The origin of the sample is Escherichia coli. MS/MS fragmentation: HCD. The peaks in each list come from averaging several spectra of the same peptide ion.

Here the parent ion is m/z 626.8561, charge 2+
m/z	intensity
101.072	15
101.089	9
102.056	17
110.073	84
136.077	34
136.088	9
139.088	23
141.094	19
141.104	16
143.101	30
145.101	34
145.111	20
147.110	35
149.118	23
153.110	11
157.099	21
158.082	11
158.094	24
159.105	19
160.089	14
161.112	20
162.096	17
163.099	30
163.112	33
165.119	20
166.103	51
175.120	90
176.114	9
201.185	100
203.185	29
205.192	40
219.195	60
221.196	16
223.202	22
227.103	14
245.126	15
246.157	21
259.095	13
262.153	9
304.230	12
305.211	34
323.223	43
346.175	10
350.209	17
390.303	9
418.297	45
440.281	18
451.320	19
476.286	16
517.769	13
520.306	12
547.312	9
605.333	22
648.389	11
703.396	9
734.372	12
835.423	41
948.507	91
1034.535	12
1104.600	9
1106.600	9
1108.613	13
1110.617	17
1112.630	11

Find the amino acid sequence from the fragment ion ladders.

The 2+ precursor at m/z 626.8561 corresponds to a neutral mass of 1251.698 Da.

y series, read from the C-terminus, starting from water plus a proton (19.018):
y1 175.120: +156.102 = R
y2 262.153: +87.033 = S
y4 476.286: +214.133 = tentatively L/I + T, order unknown
y5 605.333: +129.047 = E
y6 734.372: +129.039 = E
y7 835.423: +101.051 = T
MH+ - last y ion: 417.28 = L/I with the terminal +304.21

b ladder from the N-terminus, baseline proton = 1.007:
b1 418.297: +417.290 = L/I with the terminal +304.21
b3 648.389: +230.092 = tentatively E + T, or M + V, order unknown

So far the sequence reads [iTRAQ8plex]-LTEE[gap 214.133]SR, with masses in place of the unread parts. Any L could be I.

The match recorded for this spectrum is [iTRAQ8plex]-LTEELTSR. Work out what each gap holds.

214.133 = LT (calculated 214.132)
Whole peptide: calculated 1251.698 Da, measured 1251.698.

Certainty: 99%
Explained peaks:
102.056,imm(E)
158.094,y(1)-NH3
175.120,y(1)
245.126,y(2)-NH3
262.153,y(2)
305.211,intact tag
346.175,y(3)-NH3
390.303,a(1)
418.297,b(1)
476.286,y(4)
605.333,y(5)
648.389,b(3)
734.372,y(6)
835.423,y(7)